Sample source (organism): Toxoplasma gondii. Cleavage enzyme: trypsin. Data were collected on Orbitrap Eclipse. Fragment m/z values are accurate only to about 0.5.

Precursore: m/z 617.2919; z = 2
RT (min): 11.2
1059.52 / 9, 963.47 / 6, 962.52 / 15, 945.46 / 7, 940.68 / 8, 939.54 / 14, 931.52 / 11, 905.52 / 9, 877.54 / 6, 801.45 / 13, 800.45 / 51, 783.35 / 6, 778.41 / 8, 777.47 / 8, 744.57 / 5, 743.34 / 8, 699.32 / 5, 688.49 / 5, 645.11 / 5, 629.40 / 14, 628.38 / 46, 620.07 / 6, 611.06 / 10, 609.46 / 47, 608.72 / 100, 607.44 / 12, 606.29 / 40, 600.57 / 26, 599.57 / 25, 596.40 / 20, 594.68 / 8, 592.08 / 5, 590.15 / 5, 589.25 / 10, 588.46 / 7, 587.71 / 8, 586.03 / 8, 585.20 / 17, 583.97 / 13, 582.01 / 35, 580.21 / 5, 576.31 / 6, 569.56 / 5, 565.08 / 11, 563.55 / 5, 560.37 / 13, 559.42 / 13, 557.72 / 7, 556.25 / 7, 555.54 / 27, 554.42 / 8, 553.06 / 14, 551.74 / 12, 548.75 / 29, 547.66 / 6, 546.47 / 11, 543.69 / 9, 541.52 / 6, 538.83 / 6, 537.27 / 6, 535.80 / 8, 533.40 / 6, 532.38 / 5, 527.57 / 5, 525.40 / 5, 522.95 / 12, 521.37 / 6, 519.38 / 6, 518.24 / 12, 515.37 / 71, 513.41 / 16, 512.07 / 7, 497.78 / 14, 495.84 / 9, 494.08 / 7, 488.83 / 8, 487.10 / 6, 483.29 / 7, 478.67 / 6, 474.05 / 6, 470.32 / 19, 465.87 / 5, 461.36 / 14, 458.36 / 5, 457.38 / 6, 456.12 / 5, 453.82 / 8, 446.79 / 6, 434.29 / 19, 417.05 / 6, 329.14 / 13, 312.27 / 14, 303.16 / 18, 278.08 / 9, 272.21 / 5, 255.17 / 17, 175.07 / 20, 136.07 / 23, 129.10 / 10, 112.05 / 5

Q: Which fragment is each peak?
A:
  175.07 y1 +R
  272.21 y2 +P
  329.14 y3 +G
  457.38 y4 +Q
  628.38 y6 +GN
  743.34 y7 +D
  800.45 y8 +G
  560.37 y10^2 +YR
  278.08 b3 +GGY
  434.29 b4 +R
  606.29 b6 +GD
  777.47 b8 +GN
  905.52 b9 +Q
  962.52 b10 +G
  1059.52 b11 +P
  255.17 y2-NH3
  312.27 y3-NH3
  783.35 y8-NH3
  939.54 y9-NH3
  589.25 b6-NH3
  945.46 b10-NH3
  608.72 p-H2O^2
  136.07 Imm-Y
  590.15 b6-NH3 isotope
  607.44 b6 isotope
  629.40 y6 isotope
  801.45 y8 isotope
  940.68 y9-NH3 isotope
  963.47 b10 isotope

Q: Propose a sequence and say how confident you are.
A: GGYRGDGNQGPR
Conf.: 99%
Not ruled out: -

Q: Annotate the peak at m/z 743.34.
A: Assignment for m/z 743.34: y7, i.e. the last 7 residues (DGNQGPR), charge 1+.